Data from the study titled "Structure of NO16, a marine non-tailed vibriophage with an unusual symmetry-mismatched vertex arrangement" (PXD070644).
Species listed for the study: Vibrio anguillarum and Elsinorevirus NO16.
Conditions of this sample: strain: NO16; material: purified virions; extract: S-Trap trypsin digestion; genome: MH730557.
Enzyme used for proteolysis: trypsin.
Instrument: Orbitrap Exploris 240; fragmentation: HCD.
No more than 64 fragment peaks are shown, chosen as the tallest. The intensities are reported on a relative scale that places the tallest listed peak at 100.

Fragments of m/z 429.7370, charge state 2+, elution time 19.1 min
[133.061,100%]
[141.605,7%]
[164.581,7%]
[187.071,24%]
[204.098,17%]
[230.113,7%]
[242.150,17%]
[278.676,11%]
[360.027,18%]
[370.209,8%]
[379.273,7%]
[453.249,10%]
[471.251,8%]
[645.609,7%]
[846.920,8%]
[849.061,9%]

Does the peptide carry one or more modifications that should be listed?
None to report.

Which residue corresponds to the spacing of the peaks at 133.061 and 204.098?
Gap 71.037: alanine (A), residue mass 71.037.

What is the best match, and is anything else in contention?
{"IQQTIAAN": "very strong, 99%"}

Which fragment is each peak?
133.061: y1+; 187.071: y2-NH3+; 204.098: y2+; 230.113: int(QT); 242.150: b2+; 370.209: b3+; 453.249: b4-H2O+; 471.251: b4+

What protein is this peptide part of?
Trypsin (P00761, Sus scrofa), residues 224 to 231.

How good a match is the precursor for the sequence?
The theoretical value, m/z 429.7376, yields a relative error of -1.4 ppm.

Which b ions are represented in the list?
b2, b3 and b4.